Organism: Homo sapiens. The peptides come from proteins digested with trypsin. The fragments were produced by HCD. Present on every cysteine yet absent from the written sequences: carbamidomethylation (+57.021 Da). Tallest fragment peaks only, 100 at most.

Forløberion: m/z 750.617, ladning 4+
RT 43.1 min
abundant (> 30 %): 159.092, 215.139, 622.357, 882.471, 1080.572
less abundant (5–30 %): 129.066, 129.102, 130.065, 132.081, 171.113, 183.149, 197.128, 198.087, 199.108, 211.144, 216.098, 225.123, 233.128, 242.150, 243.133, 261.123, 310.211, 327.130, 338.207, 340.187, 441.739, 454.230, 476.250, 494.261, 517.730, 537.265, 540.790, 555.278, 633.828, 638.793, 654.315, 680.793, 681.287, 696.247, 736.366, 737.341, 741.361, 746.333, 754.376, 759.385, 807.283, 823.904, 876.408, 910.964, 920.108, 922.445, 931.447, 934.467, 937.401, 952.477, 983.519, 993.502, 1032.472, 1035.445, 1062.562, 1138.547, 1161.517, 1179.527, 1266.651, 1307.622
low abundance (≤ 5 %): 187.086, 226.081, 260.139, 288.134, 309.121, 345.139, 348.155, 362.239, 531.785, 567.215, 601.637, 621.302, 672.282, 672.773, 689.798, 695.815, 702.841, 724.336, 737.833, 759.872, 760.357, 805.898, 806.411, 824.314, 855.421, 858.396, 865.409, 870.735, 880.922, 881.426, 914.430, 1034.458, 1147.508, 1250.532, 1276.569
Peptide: EIIQNGHEEEPLENTWPTPYPYSKK
Probability correct: 0.90
Explained intensity: 65%
Bond coverage: 10 of 24
Protein: 3 beta-hydroxysteroid dehydrogenase/Delta 5-->4-isomerase type 2 (HSD3B2, P26439)
Protein positions: 135-159
Taxon: Homo sapiens
Residues whose order the peaks leave open: E1-I2, I3-E10, E13-T15, P19-Y20, P21-Y22, S23-K25
Annotated peaks: 362.239 -> y3+, 622.357 -> y5+, 882.471 -> y7+, 441.739 -> y7++, 983.519 -> y8+, 1080.572 -> y9+, 540.790 -> y9++, 1266.651 -> y10+, 633.828 -> y10++, 805.898 -> y13++, 910.964 -> y15++, 243.133 -> b2+, 1179.527 -> b10+, 1276.569 -> b11+, 638.793 -> b11++, 129.102 -> y1-H2O+, 1062.562 -> y9-H2O+, 531.785 -> y9-H2O++, 225.123 -> b2-H2O+, 338.207 -> b3-H2O+, 1032.472 -> b9-H2O+, 1161.517 -> b10-H2O+, 858.396 -> b15-H2O++, 215.139 -> a2+, 171.113 -> PT-CO internal, 183.149 -> PL-CO internal, 198.087 -> NT-H2O internal, 199.108 -> PT internal, 211.144 -> PL internal, 216.098 -> NT internal, 233.128 -> PY-CO internal, 242.150 -> IQ internal, 260.139 -> TW-CO internal, 261.123 -> PY internal, 288.134 -> TW internal, 327.130 -> ENT-H2O internal, 340.187 -> EPL internal, 345.139 -> ENT internal, 348.155 -> PYS internal, 454.230 -> PLEN internal, 476.250 -> PYSK internal, 555.278 -> PLENT internal, 736.366 -> PYPYSK internal, 159.092 -> W immonium